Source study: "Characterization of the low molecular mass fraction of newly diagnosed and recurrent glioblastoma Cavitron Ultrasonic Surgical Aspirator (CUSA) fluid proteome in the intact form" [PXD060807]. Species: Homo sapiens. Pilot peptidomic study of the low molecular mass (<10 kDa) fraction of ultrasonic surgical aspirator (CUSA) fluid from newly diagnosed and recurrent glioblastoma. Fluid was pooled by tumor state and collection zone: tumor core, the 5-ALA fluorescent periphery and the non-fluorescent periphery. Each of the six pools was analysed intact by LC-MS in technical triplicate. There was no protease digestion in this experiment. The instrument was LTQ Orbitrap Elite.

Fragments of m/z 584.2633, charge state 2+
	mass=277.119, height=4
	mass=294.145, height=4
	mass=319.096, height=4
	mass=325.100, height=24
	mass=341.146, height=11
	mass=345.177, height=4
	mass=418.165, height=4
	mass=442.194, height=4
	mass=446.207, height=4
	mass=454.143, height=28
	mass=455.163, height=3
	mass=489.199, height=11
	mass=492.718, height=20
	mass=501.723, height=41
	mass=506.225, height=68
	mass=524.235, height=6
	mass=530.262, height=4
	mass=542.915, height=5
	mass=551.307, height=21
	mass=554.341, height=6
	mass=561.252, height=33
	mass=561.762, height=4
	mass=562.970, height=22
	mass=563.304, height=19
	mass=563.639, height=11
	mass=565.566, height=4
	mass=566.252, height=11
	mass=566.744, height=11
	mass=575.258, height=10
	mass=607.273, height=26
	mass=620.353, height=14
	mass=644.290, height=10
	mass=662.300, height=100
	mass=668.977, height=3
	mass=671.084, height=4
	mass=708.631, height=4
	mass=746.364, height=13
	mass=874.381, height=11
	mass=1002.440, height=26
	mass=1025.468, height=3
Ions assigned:
  294.145 y2 +QF
  506.225 y4 +PD
  607.273 y5 +T
  345.177 b3 +KES
  561.252 b5 +SE
  662.300 b6 +T
  874.381 b8 +PD
  1002.440 b9 +Q
  501.723 b9++
  277.119 y2-NH3
  489.199 y4-NH3
  644.290 b6-H2O
  492.718 b9-H2O++
  575.258 prec-H2O++
  341.146 PDQ internal
  442.194 TPDQ internal
Candidate peptides: {"KESSETPDQF": "99%"}
Precursor mass error: +2.5 ppm | Organism: Homo sapiens | Residues whose order the peaks leave open: K1-S3, S4-E5, P7-D8